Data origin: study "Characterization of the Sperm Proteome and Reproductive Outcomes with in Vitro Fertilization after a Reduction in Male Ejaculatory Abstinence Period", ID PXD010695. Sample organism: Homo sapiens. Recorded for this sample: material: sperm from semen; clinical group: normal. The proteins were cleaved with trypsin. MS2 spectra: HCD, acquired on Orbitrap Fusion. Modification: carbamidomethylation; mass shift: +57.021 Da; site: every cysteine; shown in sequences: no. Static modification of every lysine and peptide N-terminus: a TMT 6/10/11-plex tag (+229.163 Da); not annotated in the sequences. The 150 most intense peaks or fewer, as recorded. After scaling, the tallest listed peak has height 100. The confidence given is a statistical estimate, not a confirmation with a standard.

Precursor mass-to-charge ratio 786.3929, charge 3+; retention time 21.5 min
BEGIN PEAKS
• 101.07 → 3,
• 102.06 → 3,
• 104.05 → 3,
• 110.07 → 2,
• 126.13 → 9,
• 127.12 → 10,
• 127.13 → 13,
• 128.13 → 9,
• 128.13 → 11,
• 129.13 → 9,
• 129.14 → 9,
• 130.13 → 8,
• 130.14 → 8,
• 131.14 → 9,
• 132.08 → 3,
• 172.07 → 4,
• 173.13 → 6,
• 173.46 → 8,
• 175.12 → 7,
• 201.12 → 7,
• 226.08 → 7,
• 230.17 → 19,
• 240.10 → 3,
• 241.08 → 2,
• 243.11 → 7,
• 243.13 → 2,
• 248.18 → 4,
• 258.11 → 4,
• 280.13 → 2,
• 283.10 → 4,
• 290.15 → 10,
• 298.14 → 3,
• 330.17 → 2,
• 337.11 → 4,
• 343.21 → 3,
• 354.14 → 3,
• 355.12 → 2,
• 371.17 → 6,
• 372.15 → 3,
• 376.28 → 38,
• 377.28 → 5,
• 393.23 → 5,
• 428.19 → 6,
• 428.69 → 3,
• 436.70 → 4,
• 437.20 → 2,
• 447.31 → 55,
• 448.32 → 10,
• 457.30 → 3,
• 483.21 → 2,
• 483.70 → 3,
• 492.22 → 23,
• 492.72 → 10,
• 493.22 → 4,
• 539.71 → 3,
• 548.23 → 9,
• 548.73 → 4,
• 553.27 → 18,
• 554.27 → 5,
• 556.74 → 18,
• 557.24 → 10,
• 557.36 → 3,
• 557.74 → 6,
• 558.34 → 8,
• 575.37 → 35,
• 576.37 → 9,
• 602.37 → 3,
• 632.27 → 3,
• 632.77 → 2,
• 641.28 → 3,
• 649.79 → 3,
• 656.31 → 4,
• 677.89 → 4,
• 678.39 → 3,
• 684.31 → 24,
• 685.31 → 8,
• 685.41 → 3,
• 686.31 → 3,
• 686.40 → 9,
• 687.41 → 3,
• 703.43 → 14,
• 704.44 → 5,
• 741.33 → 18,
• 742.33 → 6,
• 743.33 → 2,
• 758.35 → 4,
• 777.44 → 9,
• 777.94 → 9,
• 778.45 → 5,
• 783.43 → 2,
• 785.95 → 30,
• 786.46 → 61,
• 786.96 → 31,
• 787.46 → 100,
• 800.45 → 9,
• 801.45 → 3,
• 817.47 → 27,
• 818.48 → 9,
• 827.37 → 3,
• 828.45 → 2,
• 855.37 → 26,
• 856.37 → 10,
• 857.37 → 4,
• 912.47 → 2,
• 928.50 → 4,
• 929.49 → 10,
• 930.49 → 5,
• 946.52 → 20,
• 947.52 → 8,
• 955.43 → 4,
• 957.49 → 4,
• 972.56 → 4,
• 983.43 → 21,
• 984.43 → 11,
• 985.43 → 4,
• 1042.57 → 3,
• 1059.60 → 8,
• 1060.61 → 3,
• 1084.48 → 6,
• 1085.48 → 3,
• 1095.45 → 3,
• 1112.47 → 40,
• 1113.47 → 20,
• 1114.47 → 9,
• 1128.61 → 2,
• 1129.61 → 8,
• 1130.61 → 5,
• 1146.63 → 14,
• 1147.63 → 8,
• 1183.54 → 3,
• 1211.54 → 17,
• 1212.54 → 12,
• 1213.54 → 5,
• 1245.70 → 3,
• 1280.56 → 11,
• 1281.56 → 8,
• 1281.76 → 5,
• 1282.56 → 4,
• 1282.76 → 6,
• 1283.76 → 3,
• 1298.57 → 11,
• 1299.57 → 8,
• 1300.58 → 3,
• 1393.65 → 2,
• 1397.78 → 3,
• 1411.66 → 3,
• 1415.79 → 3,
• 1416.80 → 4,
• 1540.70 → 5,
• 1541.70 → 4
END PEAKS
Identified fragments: 376.28: y1 +K, 447.31: y2 +A, 575.37: y3 +Q, 703.43: y4 +Q, 817.47: y5 +N, 946.52: y6 +E, 1059.60: y7 +L, 1146.63: y8 +S, 1245.70: y9 +V, 393.23: b1 +Y, 553.27: b2 +C, 684.31: b3 +M, 741.33: b4 +G, 855.37: b5 +N, 983.43: b6 +Q, 1112.47: b7 +E, 1211.54: b8 +V, 1298.57: b9 +S, 1411.66: b10 +L, 1540.70: b11 +E, 557.36: y3-H2O, 558.34: y3-NH3, 686.40: y4-NH3, 800.45: y5-NH3, 928.50: y6-H2O, 929.49: y6-NH3, 1042.57: y7-NH3, 1128.61: y8-H2O, 1129.61: y8-NH3, 1095.45: b7-NH3, 1280.56: b9-H2O, 1393.65: b10-H2O, 656.31: a3, 827.37: a5, 955.43: a6, 1084.48: a7, 1183.54: a8, 172.07: int(GN), 173.13: int(SL-CO), 201.12: int(SL), 240.10: int(QE-H2O), 243.11: int(NQ), 243.13: int(LE), 258.11: int(QE), 330.17: int(SLE), 354.14: int(NQE-H2O), 371.17: int(NQQ), 372.15: int(NQE), 101.07: Imm-Q, 102.06: Imm-E, 104.05: Imm-M, 230.17: cleaved tag, 126.13: tag reporter, 127.12: tag reporter, 127.13: tag reporter, 128.13: tag reporter, 128.13: tag reporter, 129.13: tag reporter, 129.14: tag reporter, 130.13: tag reporter, 130.14: tag reporter, 131.14: tag reporter, 377.28: y1 isotope, 448.32: y2 isotope, 554.27: b2 isotope, 576.37: y3 isotope, 685.31: b3 isotope, 686.31: b3 2nd isotope, 687.41: y4-NH3 isotope, 704.44: y4 isotope, 742.33: b4 isotope, 743.33: b4 2nd isotope, 801.45: y5-NH3 isotope, 818.48: y5 isotope, 856.37: b5 isotope, 857.37: b5 2nd isotope, 930.49: y6-NH3 isotope, 947.52: y6 isotope, 984.43: b6 isotope, 985.43: b6 2nd isotope, 1060.61: y7 isotope, 1085.48: a7 isotope, 1113.47: b7 isotope, 1114.47: b7 2nd isotope, 1130.61: y8-NH3 isotope, 1147.63: y8 isotope, 1212.54: b8 isotope, 1213.54: b8 2nd isotope, 1281.56: b9-H2O isotope, 1282.56: b9-H2O 2nd isotope, 1299.57: b9 isotope, 1300.58: b9 2nd isotope, 1541.70: b11 isotope
Possible identities:
1. YCMGNQEVSLENQQAK (confidence 0.99)
PTMs: only the fixed ones | Formula: C93[13C]8H163N25[15N]2O33S2 | Mass error: +0.5 ppm | Explained intensity: 64% | Backbone bonds with an ion: 15 of 15 | From protein: EF-hand calcium-binding domain-containing protein 6 (EFCAB6, Q5THR3) | Protein positions: 247-262 | Species: Homo sapiens | Measured neutral mass: 2356.157 Da